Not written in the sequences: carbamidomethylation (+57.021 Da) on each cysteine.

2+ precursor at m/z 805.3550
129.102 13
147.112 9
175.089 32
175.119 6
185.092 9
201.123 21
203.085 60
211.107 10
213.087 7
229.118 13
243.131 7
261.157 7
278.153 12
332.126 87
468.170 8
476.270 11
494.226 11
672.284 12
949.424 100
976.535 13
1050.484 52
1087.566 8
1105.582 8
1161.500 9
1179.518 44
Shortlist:
1. MAEVETPTGAETDMK (0.99)
Modifications: none
Chemical formula: C65H108N16O27S2
Calculated monoisotopic mass: 1608.7011 Da
Matched intensity: 74%
Bond coverage: 7 of 14
Organism: Mus musculus
Measured neutral mass: 1608.695 Da
Stretches of unproven order: M1-A2, E5-T6, P7-E11, T12-D13
Interpreted peaks: 949.424 = y9+, 332.126 = b3+, 203.085 = b2+, 1179.518 = y11+, 175.089 = a2+, 201.123 = internal EV-CO, 129.102 = y1-H2O+, 229.118 = internal EV, 278.153 = y2+, 494.226 = y4+, 211.107 = internal EV-H2O, 147.112 = y1+, 1161.500 = y11-H2O+

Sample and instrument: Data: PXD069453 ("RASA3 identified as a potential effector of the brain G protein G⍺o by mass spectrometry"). Organism(s): Mus musculus. Whole brain lysate pretreated with GDP or GTPγS; anti-Gαo or control IgG crosslinked-bead IP; short SDS-PAGE gel plug, in-gel trypsin digestion; nanoACQUITY UPLC C18, Q Exactive Plus DDA HCD. Conditions of this sample: material: whole brain lysate immunoprecipitate; treatment: anti-Gαo IP, GDP; dose: 100 µM nucleotide; extract: gel plug in-gel tryptic digest. Cleavage enzyme: trypsin. Instrument = Q Exactive Plus.